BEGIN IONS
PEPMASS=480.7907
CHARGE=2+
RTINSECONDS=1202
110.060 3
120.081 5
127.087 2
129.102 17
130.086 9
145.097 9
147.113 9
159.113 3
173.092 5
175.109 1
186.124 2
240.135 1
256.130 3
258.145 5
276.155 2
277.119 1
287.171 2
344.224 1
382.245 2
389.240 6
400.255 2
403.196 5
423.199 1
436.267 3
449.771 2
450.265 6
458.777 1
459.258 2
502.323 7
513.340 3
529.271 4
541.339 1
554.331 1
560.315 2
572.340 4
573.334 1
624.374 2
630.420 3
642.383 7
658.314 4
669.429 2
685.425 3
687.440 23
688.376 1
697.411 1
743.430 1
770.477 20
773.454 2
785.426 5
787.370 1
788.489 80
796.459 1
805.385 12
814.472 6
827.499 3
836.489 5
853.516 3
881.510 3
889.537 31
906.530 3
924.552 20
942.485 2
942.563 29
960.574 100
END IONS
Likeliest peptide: ATTGKILEK [99%]
Modified residues: none; Theoretical neutral mass: 959.5651 Da; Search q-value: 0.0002; Source protein: DDB1- and CUL4-associated factor 17 (DCAF17, Q5H9S7); Protein positions: 135-143; Protein's organism: Homo sapiens; Precursor neutral mass: 959.567 Da
What each peak is: p 960.574, y7 788.489, y8 889.537, y6 687.440, y7-H2O 770.477, y1-H2O 129.102, y1 147.113, y1-NH3 130.086, a2 145.097, y4 502.323, b8 814.472, y3 389.240, y2-H2O 258.145, b2 173.092, b6 572.340, b3-H2O 256.130, y5 630.420, y8-H2O^2 436.267, b7 685.425, TGK internal 287.171, TGKI internal 400.255, y2 276.155, y6-H2O 669.429, GK internal 186.124, b5 459.258, b6-H2O 554.331, y6^2 344.224, b8-H2O 796.459

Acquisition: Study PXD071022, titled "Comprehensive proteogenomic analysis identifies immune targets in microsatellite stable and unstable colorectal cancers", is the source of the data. Taxonomy: Homo sapiens. Sample details: material: primary tumor tissue (colon); clinical group: colorectal adenocarcinoma; extract: HLA class I peptides (W6/32 immunoprecipitation). The peptides went into the measurement without being digested by a protease. Instrument | Orbitrap Ascend.